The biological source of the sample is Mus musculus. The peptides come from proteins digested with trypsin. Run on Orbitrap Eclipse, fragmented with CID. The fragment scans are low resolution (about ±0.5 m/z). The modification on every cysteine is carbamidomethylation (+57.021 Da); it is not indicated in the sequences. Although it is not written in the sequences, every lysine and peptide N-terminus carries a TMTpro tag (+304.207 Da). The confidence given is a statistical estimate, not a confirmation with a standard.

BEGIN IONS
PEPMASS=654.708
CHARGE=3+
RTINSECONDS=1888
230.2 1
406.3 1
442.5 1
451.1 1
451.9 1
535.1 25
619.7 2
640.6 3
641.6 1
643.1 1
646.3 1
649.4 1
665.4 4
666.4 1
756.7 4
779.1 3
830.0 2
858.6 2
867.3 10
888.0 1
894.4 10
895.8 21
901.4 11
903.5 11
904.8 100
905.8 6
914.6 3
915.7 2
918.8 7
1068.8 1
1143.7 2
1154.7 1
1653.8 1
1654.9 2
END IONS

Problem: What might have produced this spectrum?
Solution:
1. TSGDNDGQKK (almost certain, 99%)

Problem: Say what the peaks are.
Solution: y4^2 535.1, b6 894.4, b4 665.4, b9^2 756.7, y9^2 779.1, y6-H2O^2 640.6, b4 iso1 666.4